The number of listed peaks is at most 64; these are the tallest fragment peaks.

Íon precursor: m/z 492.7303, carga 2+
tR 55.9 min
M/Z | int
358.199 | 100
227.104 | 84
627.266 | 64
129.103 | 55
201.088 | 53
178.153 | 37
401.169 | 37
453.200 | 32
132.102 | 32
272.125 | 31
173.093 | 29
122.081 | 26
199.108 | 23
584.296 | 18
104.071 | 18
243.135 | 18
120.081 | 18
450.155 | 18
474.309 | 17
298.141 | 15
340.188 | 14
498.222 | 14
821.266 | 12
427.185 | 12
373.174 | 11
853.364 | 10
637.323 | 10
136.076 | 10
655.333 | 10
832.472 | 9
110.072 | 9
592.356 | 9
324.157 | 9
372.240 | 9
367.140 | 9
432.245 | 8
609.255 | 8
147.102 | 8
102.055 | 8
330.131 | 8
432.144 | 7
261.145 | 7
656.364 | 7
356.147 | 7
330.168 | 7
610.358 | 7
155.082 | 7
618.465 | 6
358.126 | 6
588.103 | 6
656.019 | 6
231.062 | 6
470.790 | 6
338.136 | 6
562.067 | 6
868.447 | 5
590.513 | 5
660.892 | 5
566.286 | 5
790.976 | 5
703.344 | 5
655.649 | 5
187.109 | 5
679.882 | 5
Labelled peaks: 132.102 (y1), 261.145 (y2), 358.199 (y3), 584.296 (y5), 201.088 (b2), 272.125 (b3), 401.169 (b4), 498.222 (b5), 627.266 (b6), 853.364 (b8), 243.135 (y2-H2O), 340.188 (y3-H2O), 566.286 (y5-H2O), 609.255 (b6-H2O), 173.093 (a2), 373.174 (a4), 199.108 (internal EP-CO), 227.104 (internal EP), 298.141 (internal AEP), 324.157 (internal PEP), 330.131 (internal EAE), 338.136 (internal EPE-H2O), 356.147 (internal EPE), 427.185 (internal EAEP), 453.200 (internal EPEP), 102.055 (immonium E)
Sequence: AEAEPEPEL
ID confidence: secure
Next best: nothing close
Formula: C42H65N9O18
Theoretical neutral mass: 983.4448 Da
Precursor error: +1.3 ppm
Bonds covered: 7 of 8
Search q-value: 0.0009
Observed mass: 983.446 Da

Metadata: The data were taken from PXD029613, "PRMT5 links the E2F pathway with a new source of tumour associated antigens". Species of origin: Homo sapiens. A protease was not used on the sample before the peptides were measured. Data were collected on Orbitrap Fusion Lumos.